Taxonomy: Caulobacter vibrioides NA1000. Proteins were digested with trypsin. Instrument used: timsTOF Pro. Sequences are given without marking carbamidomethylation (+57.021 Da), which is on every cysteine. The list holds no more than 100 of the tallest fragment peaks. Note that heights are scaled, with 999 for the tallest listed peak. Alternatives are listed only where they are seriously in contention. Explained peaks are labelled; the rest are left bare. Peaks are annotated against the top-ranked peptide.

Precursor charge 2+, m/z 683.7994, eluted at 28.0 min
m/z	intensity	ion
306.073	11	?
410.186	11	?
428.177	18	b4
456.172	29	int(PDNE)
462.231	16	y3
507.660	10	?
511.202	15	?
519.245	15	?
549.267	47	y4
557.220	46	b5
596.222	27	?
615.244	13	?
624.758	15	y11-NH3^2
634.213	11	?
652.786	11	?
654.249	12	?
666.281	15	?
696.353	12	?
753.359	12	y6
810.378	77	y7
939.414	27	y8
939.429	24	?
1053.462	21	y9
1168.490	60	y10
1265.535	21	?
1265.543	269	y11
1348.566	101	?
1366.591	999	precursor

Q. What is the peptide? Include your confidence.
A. TPDNEGGFSWEK - high

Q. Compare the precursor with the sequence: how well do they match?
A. Calculated m/z: 683.7991; error: +0.4 ppm.

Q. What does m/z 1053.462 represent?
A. That's y9 at m/z 1053.462, in other words the last 9 residues (NEGGFSWEK), charge 1+.

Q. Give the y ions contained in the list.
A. y3, y4, y6, y7, y8, y9, y10 and y11.